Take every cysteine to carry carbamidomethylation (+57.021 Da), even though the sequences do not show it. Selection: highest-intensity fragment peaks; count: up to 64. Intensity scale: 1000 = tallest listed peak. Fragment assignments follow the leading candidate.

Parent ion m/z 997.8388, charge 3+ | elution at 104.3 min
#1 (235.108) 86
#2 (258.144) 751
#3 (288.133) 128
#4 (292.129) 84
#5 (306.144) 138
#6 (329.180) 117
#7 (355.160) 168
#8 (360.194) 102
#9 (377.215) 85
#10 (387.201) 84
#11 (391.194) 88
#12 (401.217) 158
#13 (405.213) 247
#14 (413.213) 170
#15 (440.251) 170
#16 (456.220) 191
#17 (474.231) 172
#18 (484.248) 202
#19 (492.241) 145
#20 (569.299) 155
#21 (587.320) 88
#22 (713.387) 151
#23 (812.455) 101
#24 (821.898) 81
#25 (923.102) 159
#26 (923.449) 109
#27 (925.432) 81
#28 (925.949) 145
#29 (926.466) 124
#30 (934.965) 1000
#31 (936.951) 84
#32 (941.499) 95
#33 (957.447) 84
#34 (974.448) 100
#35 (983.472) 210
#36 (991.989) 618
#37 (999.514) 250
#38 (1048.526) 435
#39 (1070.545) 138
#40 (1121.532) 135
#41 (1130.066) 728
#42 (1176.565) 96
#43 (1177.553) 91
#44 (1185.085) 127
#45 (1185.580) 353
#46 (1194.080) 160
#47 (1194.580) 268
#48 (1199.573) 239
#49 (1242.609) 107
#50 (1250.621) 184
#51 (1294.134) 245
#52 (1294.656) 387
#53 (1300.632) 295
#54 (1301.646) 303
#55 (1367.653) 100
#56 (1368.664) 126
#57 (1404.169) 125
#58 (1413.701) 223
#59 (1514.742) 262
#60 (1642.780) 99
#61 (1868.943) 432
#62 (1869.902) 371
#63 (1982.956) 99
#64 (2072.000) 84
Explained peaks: 413.21: y3 | 484.25: y4 | 713.39: y6 | 812.46: y7 | 941.50: y8 | 1070.55: y9 | 1199.57: y10 | 1300.63: y11 | 1413.70: y12 | 1514.74: y13 | 821.90: y14^2+ | 1868.94: y16 | 934.97: y16^2+ | 1982.96: y17 | 991.99: y17^2+ | 1048.53: y18^2+ | 1130.07: y19^2+ | 1194.08: y20^2+ | 1250.62: y21^2+ | 1294.13: y22^2+ | 1367.65: y23^2+ | 258.14: b3 | 405.21: b4 | 492.24: b5 | 925.95: y16-18^2+ | 926.47: y16-17^2+ | 983.47: y17-17^2+ | 1121.53: y19-17^2+ | 1185.09: y20-18^2+ | 1185.58: y20-17^2+ | 387.20: b4-18 | 474.23: b5-18 | 587.32: b6-18 | 377.22: a4 | 235.11: FS internal | 288.13: AFS-18 internal | 292.13: QY internal | 306.14: AFS internal | 329.18: SLQ internal | 355.16: PEQ internal | 391.19: YLN internal | 1194.58: y20^2+ 13C | 1301.65: y11 13C
Ranking:
  SVAFSLQYLNPEQTLTEEEVTKAHEK | 99%
Theoretical neutral mass: 2990.4873 Da; Intensity explained: 76%; Cleavages seen: 19 of 25; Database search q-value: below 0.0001

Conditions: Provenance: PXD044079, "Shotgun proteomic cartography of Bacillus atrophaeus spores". Organism(s): Bacillus atrophaeus ATCC 9372. Conditions of this sample: strain: ATCC 9372; material: spores; extract: SDS-PAGE single band, trypsin digest. Protease for the digest: trypsin. The measurements were made on Q Exactive HF.